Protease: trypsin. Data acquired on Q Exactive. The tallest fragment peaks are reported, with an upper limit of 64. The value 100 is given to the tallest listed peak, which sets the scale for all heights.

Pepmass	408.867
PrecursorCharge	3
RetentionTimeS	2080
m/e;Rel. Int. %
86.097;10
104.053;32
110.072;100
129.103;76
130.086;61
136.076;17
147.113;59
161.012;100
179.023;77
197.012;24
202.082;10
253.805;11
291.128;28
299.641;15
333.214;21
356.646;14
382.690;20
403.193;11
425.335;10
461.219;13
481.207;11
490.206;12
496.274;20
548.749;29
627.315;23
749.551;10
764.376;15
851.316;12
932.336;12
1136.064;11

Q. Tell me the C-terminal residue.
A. The residue is lysine (K).

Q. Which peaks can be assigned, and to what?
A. 147.113 y1, 333.214 y3, 496.274 y4, 627.315 y5, 764.376 y6, 382.690 y6++, 548.749 y10++, 461.219 b5, 299.641 b6++, 490.206 b9++, 129.103 y1-H2O, 130.086 y1-NH3, 291.128 b6-NH3++, 356.646 b7-NH3++, 481.207 b9-H2O++, 403.193 prec-NH3+++, 202.082 int GGS, 104.053 M immonium, 110.072 H immonium, 136.076 Y immonium

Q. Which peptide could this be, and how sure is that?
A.
  KGGSMHMYSVK 99%